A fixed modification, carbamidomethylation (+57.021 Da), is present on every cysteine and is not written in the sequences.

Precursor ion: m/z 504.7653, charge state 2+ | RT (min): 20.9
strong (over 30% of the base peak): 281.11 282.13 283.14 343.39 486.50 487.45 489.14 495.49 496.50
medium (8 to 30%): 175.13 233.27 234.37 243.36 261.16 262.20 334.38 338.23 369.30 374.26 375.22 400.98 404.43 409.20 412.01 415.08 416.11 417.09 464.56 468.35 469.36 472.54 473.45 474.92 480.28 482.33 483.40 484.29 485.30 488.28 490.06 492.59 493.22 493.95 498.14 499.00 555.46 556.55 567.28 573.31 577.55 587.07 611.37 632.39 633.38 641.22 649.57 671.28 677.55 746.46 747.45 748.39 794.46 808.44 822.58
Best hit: RGESFGISR
Probability correct: 0.90
Modifications: none
Theoretical neutral mass: 1007.5148 Da
Share of listed intensity explained: 21%
Cleavages seen: 5 of 8
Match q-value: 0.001
Order not shown by the fragments: R1-E3, S4-F5
Fragment annotation:
343.39 → b3
495.49 → p-H2O^2
747.45 → b7
577.55 → b5
748.39 → b7 13C
375.22 → y3
175.13 → y1

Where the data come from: The sample originates from Rattus norvegicus. Recorded for this sample: material: neonatal rat cardiomyocytes, membrane protein fraction. Digestion enzyme: trypsin. The mass spectrometer used for acquisition was Orbitrap Fusion Lumos. Low-resolution MS/MS; allow 0.5 m/z on fragment masses.